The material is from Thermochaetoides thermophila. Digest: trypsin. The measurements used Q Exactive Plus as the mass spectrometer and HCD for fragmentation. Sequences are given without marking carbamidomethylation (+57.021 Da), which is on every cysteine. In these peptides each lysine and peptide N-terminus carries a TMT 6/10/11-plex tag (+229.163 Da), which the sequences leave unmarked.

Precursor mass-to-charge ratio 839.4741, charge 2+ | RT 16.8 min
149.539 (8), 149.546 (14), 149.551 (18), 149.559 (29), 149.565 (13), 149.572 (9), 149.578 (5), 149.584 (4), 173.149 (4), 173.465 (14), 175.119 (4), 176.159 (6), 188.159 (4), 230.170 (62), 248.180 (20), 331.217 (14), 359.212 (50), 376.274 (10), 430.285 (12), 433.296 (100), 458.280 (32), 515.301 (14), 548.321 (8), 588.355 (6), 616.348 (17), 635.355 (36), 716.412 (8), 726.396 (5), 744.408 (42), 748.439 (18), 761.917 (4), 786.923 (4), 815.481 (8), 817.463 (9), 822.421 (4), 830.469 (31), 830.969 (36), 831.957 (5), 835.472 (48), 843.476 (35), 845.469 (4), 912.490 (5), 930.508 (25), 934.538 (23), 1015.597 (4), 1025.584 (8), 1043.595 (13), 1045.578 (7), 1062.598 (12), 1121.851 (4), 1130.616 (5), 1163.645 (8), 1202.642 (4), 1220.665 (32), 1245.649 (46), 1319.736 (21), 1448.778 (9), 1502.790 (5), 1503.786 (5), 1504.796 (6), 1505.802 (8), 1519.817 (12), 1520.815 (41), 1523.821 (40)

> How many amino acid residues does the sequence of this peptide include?
Length: 12 residues.

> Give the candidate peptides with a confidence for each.
EVGTQVSISDGK
Posterior probability: 0.99

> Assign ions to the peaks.
whole tag (230.17), a1 (331.22), b1 (359.21), y1 (376.27), a2 (430.29), y2 (433.30), b2 (458.28), b3 (515.30), y3 (548.32), a4 (588.36), b4 (616.35), y4 (635.36), a5 (716.41), b5-18 (726.40), b5 (744.41), y5 (748.44), a6 (815.48), y6-18 (817.46), precursor-18^2 (830.47), precursor-18^2+i (830.97), y6 (835.47), b6 (843.48), b7-18 (912.49), b7 (930.51), y7 (934.54), a8 (1015.60), b8-18 (1025.58), b8 (1043.60), y8-17 (1045.58), y8 (1062.60), b9 (1130.62), y9 (1163.65), y10 (1220.67), b10 (1245.65), y11 (1319.74)

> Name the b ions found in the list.
b1, b2, b3, b4, b5, b6, b7, b8, b9 and b10.

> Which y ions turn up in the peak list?
y1, y2, y3, y4, y5, y6, y7, y8, y9, y10 and y11.

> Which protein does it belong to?
Nuclear rim protein 1 (CTHT_0030390, G0S3R9, Chaetomium thermophilum), residues 267 to 278.